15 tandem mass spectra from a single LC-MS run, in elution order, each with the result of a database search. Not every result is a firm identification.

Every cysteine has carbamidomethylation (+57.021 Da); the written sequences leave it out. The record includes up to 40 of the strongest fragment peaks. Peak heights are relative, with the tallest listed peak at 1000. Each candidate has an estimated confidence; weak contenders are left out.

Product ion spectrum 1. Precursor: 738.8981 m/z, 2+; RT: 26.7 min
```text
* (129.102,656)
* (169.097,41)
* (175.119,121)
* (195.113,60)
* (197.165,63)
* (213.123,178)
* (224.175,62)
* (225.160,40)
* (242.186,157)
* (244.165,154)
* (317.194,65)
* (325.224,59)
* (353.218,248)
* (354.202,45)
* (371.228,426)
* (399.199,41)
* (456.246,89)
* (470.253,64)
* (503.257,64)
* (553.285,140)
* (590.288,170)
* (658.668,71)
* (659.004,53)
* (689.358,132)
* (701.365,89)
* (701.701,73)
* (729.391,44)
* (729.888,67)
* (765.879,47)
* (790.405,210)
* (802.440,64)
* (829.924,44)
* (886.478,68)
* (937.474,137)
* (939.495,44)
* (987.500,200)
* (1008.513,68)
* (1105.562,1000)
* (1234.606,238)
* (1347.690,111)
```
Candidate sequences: unidentified

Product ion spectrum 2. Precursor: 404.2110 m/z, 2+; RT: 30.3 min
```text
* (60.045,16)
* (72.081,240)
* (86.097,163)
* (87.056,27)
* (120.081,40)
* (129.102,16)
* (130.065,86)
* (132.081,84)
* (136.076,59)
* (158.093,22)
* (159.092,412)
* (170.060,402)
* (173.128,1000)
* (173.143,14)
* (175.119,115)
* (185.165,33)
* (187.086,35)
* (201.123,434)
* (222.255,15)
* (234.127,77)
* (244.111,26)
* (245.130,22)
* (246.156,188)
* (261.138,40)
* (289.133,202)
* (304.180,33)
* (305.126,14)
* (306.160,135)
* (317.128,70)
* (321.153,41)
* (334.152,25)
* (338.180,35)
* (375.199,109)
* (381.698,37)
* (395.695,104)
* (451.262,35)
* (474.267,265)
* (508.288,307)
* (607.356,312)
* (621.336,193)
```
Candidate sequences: unidentified

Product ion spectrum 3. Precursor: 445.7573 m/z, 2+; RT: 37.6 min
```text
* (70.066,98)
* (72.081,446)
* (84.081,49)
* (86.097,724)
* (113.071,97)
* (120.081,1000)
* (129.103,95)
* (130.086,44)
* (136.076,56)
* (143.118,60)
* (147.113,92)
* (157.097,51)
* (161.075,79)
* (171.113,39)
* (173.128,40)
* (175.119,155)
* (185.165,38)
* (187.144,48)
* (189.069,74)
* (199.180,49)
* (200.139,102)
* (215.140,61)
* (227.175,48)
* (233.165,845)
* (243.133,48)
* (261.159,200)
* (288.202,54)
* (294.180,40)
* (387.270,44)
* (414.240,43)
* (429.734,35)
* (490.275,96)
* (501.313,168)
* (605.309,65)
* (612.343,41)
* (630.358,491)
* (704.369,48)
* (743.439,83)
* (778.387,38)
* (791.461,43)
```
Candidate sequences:
1. FIQLQNK [0.50]
Annotation: 84.08 (imm. K-NH3), 86.10 (imm. L/I), 120.08 (imm. F), 129.10 (y1-H2O), 130.09 (y1-NH3), 147.11 (y1), 233.17 (a2), 261.16 (b2), 612.34 (b5-H2O), 630.36 (b5), 743.44 (y6)

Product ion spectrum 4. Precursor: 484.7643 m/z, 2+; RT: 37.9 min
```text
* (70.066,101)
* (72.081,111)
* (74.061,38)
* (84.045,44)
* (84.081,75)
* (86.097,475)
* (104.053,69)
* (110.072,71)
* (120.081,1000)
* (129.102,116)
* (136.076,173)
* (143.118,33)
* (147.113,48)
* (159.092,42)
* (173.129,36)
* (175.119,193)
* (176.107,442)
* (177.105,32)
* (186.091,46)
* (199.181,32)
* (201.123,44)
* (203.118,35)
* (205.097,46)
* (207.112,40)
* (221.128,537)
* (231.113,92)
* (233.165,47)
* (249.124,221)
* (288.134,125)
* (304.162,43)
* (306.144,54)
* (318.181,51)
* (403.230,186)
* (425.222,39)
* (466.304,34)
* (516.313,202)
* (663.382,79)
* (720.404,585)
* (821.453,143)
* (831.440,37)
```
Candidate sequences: no confident match

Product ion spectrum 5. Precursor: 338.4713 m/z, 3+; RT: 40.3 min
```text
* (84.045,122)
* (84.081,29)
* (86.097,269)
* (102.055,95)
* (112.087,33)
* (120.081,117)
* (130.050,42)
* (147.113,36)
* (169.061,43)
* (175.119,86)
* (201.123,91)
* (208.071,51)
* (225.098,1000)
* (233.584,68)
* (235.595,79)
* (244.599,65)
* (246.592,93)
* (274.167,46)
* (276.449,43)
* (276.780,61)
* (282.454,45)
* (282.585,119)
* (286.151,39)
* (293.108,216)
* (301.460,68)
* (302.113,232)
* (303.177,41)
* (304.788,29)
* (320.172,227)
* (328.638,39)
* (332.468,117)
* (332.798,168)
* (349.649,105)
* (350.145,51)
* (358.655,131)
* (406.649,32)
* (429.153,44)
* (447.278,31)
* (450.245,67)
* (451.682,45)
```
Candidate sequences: not identified

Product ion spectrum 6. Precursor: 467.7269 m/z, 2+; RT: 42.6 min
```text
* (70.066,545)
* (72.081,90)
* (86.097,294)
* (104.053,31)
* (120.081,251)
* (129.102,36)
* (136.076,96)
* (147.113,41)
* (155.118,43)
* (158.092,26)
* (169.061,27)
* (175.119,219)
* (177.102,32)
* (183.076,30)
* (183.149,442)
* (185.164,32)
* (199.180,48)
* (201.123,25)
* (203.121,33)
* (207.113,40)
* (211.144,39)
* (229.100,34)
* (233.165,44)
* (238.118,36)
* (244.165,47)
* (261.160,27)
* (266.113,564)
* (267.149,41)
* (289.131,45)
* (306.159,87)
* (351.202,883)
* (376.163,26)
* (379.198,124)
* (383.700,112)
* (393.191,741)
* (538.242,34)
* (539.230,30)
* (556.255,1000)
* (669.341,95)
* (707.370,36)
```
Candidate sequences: no reliable match

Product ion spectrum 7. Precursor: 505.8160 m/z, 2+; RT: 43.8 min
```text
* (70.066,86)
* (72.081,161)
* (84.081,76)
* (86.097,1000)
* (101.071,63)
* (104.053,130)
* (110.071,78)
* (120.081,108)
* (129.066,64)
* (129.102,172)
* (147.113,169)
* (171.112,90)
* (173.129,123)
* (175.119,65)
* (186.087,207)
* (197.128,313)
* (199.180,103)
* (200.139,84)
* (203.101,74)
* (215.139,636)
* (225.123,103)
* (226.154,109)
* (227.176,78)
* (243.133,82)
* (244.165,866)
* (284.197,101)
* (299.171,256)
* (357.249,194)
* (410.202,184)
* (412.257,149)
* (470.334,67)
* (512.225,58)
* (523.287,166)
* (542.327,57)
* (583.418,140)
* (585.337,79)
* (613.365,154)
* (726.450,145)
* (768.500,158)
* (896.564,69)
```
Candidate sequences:
1. EIGQLIIPK [0.95]
PTMs: none; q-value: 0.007; Source protein: MYND-type domain-containing protein (PSYICH_LOCUS9843, A0A9P0CW22); Protein's organism: Psylliodes chrysocephalus
Annotation: 70.07 (imm. P), 84.08 (imm. K-NH3), 86.10 (imm. L/I), 101.07 (imm. Q), 129.10 (y1-H2O), 147.11 (y1), 171.11 (internal IG), 186.09 (internal GQ), 199.18 (internal LI-CO), 215.14 (a2), 225.12 (b2-H2O), 226.15 (y2-H2O), 227.18 (internal LI), 243.13 (b2), 244.17 (y2), 299.17 (internal IGQ), 357.25 (y3), 410.20 (b4-H2O), 412.26 (internal IGQL), 470.33 (y4), 523.29 (b5-H2O), 583.42 (y5), 768.50 (y7)

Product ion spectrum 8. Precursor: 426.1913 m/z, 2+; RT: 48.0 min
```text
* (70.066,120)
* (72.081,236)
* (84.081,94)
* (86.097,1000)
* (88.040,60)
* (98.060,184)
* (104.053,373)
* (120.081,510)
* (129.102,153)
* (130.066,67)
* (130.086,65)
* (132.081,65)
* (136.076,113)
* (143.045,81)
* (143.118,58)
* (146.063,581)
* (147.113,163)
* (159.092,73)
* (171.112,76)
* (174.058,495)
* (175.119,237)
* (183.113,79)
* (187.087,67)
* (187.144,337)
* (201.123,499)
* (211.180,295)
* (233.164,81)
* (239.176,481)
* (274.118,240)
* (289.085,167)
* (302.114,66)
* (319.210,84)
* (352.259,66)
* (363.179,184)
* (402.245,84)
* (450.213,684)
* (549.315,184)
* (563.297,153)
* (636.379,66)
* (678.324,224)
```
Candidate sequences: unidentified

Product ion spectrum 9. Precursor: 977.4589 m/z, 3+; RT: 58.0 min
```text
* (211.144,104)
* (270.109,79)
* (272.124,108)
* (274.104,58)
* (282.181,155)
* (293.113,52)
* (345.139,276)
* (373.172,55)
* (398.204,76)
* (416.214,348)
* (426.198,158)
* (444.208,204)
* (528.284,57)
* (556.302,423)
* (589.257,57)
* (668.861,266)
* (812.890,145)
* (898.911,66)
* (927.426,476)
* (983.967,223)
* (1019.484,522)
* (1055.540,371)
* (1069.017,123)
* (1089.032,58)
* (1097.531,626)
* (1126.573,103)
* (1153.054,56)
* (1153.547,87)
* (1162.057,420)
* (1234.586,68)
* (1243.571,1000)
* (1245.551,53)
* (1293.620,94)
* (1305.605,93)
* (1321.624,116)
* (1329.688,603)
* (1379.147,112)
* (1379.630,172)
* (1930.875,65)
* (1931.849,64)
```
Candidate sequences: unidentified

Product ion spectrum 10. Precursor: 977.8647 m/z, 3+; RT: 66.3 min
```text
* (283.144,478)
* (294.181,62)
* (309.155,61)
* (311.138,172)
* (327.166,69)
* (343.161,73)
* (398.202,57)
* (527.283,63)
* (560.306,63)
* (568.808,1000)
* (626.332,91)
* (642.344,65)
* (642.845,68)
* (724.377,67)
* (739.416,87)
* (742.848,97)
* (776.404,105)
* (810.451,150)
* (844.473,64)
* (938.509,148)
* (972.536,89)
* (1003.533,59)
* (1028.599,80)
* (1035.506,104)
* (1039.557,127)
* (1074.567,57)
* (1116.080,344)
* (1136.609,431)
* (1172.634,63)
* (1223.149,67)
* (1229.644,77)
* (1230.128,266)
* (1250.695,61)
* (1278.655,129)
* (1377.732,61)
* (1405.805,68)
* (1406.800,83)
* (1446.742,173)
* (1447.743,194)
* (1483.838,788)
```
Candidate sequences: none found

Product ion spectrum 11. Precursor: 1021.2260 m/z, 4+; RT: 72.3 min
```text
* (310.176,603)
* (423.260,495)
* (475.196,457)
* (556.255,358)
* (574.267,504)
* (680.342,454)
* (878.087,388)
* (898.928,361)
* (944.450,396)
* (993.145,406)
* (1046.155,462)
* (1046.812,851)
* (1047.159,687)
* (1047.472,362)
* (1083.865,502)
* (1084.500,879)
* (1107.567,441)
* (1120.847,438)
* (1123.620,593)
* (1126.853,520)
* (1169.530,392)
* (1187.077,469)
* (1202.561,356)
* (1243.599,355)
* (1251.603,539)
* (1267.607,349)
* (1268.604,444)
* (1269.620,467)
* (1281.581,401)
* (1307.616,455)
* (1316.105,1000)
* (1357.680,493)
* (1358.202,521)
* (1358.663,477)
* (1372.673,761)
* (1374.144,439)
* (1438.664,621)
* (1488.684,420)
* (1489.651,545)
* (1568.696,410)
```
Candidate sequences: not identified

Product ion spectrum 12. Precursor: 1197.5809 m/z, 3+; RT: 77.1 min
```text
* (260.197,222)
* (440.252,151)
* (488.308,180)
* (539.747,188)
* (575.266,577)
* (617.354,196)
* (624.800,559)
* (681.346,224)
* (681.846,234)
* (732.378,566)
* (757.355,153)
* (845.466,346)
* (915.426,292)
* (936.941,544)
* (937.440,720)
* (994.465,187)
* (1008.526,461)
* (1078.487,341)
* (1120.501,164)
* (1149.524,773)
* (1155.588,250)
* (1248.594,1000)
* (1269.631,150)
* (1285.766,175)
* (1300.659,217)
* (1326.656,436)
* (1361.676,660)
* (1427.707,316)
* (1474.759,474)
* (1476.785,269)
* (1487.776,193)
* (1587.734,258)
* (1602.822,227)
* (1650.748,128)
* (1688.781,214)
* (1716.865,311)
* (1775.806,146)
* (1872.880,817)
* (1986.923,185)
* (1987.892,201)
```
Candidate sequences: unidentified

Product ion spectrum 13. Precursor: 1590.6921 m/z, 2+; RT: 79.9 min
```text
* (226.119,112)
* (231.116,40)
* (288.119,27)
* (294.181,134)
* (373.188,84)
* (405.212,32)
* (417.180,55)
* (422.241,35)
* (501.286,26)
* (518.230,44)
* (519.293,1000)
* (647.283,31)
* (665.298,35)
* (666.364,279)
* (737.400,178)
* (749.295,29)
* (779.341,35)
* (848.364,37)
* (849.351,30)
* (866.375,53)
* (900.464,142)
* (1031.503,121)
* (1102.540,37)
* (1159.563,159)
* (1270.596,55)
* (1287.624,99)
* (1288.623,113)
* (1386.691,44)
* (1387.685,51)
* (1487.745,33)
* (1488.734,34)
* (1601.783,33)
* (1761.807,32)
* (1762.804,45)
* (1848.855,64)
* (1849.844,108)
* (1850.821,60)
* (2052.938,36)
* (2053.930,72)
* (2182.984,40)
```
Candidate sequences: not identified

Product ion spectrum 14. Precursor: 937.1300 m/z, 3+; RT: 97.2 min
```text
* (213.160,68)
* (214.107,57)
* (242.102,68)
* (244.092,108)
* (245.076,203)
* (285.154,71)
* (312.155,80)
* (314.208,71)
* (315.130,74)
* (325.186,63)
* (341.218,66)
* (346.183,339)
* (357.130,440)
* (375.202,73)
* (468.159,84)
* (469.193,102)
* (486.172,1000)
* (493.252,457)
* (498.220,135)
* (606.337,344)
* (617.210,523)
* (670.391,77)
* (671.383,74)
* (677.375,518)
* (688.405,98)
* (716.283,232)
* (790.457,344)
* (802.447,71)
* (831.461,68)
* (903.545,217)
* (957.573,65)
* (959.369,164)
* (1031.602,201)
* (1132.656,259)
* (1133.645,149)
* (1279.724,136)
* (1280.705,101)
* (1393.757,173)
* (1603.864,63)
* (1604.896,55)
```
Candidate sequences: unknown

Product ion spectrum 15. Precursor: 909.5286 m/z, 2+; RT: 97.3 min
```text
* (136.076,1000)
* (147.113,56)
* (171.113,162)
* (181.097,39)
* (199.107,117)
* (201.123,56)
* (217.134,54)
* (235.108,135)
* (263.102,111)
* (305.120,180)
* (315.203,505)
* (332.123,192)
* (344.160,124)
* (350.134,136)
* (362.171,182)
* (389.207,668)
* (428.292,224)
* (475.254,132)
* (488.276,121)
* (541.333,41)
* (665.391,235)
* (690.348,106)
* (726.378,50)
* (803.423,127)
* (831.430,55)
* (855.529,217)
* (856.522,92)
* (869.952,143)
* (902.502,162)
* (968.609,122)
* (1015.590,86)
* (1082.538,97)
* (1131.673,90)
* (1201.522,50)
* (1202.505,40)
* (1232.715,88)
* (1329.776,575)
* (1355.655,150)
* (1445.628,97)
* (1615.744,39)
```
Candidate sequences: no reliable match

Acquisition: Material from Psylliodes chrysocephalus was analysed. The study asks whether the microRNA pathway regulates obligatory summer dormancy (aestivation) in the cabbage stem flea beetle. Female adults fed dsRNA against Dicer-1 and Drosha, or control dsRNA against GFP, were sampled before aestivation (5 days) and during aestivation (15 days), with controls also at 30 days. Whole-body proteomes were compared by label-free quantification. Experimental condition: material: whole body, adult females (pool of 4). Cleavage enzyme: trypsin. Data were collected with HCD fragmentation on Q Exactive.